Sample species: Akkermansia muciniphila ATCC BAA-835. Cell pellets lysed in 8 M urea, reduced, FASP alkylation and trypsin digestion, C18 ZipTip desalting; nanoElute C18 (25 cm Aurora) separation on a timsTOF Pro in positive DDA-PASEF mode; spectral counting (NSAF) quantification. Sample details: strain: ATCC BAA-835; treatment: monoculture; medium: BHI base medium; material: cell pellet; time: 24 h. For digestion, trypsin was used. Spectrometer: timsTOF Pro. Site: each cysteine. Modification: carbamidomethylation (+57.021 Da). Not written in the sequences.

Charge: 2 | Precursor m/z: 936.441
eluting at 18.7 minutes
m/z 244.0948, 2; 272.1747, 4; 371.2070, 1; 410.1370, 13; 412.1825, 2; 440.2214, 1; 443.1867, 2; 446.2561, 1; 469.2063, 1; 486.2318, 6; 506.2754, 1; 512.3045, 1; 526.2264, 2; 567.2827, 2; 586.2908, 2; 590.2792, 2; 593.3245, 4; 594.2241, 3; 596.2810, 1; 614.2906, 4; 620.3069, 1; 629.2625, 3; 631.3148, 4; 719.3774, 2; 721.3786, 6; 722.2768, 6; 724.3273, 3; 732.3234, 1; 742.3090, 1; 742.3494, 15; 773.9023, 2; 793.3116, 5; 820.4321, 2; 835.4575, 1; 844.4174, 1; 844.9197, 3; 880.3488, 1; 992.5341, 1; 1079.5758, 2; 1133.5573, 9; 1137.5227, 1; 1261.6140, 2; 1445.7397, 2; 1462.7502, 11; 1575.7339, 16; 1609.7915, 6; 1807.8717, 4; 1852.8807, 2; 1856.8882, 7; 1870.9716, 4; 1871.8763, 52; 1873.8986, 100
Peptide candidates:
  FDM(ox)PSGAASASLQFDIAK: 99%
Calculated mass: 1870.8771 Da
Share of listed intensity explained: 35%
Bond coverage: 9 of 17
From protein: Ice-binding protein C-terminal domain-containing protein (Amuc_2165, B2UPU4)
Species: Akkermansia muciniphila
Residues the ladder does not order: F1-D2, P4-S5, G6-A7, A10-L12, D15-K18
Fragment assignments: [(1871.8763, "precursor"), (410.1370, "b3"), (1462.7502, "y15"), (721.3786, "y6"), (1609.7915, "y16"), (722.2768, "b7"), (793.3116, "b8"), (631.3148, "y13-NH3++"), (593.3245, "y5"), (594.2241, "b5"), (1445.7397, "y15-NH3"), (1079.5758, "y10"), (446.2561, "y4"), (880.3488, "b9"), (992.5341, "y9")]